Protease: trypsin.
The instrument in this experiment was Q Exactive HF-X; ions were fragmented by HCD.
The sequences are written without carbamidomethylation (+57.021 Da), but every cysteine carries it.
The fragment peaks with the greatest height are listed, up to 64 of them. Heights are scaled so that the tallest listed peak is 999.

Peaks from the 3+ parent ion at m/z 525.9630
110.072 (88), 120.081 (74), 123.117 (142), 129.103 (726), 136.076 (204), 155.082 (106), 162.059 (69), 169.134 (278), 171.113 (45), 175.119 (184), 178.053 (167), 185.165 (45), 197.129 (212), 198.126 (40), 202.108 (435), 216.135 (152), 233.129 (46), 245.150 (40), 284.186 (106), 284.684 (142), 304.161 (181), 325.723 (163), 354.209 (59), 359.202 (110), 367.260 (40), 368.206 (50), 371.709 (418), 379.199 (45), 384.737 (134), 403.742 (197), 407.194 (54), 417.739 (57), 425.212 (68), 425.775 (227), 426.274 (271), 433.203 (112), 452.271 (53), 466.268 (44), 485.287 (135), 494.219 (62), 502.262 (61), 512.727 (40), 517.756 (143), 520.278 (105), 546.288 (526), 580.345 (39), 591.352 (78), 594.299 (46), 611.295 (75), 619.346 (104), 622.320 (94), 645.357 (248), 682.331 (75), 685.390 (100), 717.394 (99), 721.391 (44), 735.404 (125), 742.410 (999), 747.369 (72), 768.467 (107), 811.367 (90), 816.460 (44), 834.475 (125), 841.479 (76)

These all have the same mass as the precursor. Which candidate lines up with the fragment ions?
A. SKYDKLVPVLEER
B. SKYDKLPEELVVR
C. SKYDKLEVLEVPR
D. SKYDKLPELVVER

SKYDKLVPVLEER, listed as A.

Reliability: 99%
Peak annotations: imm(Y) at 136.08; internal-VP-CO at 169.13; y1 at 175.12; internal-VP at 197.13; b2-H2O at 198.13; b2 at 216.14; y2 at 304.16; b6-H2O^2+ at 359.20; b6^2+ at 368.21; y6^2+ at 371.71; b3 at 379.20; internal-KYD at 407.19; b7^2+ at 417.74; y3 at 433.20; b8^2+ at 466.27; internal-YDKL at 520.28; y4 at 546.29; b5 at 622.32; y5 at 645.36; b6-H2O at 717.39; b6 at 735.40; y6 at 742.41; b7-H2O at 816.46; b7 at 834.48; y7 at 841.48